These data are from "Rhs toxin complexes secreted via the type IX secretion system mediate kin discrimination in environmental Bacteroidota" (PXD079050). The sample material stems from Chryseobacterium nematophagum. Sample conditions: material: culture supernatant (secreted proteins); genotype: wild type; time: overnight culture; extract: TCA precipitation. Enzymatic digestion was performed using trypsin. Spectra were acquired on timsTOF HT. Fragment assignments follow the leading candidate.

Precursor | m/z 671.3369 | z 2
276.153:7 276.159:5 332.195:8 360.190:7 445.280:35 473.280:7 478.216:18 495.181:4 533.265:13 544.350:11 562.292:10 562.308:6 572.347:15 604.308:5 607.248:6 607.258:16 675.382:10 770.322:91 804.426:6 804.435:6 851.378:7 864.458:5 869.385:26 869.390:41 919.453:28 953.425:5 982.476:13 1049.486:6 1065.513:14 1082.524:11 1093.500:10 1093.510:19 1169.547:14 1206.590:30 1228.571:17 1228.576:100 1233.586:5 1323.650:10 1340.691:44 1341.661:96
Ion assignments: y4 478.22 | b5 604.31 | b7 864.46 | y10 1228.58 | prec 1341.66
Candidate peptides:
1. LFVDEFLSTRD [strong, 90%]
PTMs: none | Molecular formula: C61H92N14O20 | Monoisotopic mass: 1340.6612 Da | Order not shown by the fragments: F2-E5, F6-L7, S8-D11